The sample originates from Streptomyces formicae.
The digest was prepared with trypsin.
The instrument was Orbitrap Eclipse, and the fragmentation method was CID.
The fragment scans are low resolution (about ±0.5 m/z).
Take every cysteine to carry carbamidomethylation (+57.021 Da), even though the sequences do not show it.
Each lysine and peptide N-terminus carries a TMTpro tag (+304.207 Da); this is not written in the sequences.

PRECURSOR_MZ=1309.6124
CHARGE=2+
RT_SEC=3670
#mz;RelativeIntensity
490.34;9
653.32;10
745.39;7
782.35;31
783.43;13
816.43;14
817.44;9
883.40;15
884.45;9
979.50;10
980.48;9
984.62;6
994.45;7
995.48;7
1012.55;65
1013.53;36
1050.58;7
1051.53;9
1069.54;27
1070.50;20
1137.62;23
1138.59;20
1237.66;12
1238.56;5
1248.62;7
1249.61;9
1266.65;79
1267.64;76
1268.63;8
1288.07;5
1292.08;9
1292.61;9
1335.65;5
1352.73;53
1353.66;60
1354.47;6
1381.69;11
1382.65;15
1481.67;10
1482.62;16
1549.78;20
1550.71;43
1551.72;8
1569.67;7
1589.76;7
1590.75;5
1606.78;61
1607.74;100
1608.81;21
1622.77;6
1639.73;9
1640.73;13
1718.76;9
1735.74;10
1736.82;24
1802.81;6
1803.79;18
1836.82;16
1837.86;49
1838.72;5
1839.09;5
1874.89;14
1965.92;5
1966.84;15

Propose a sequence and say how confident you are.
GQYETEGPADESAYAQEELAR (very strong)

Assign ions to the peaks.
y(6) (745.39) | y(7) (816.43) | y(8) (979.50) | y(9) (1050.58) | y(10) (1137.62) | y(11) (1266.65) | y(12) (1381.69) | y(14) (1549.78) | y(15) (1606.78) | y(16) (1735.74) | y(17) (1836.82) | y(18) (1965.92) | b(2) (490.34) | b(3) (653.32) | b(4) (782.35) | b(5) (883.40) | b(6) (1012.55) | b(7) (1069.54) | b(9) (1237.66) | b(10) (1352.73) | b(11) (1481.67) | b(13) (1639.73) | b(14) (1802.81) | y(11)-H2O (1248.62) | y(11)-NH3 (1249.61) | y(15)-NH3 (1589.76) | y(16)-NH3 (1718.76) | b(6)-H2O (994.45) | b(6)-NH3 (995.48) | b(7)-H2O (1051.53) | b(10)-NH3 (1335.65) | b(12)-H2O (1550.71) | b(13)-NH3 (1622.77) | a(6) (984.62) | b(4) 13C (783.43) | y(7) 13C (817.44) | b(5) 13C (884.45) | b(6) 13C (1013.53) | b(7) 13C (1070.50) | b(9) 13C (1238.56) | y(11) 13C (1267.64) | y(15)-NH3 13C (1590.75)

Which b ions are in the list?
b2, b3, b4, b5, b6, b7, b9, b10, b11, b13 and b14.

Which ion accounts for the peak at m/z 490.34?
mz=490.34; ion=b(2); description=the first 2 residues (GQ), charge 1+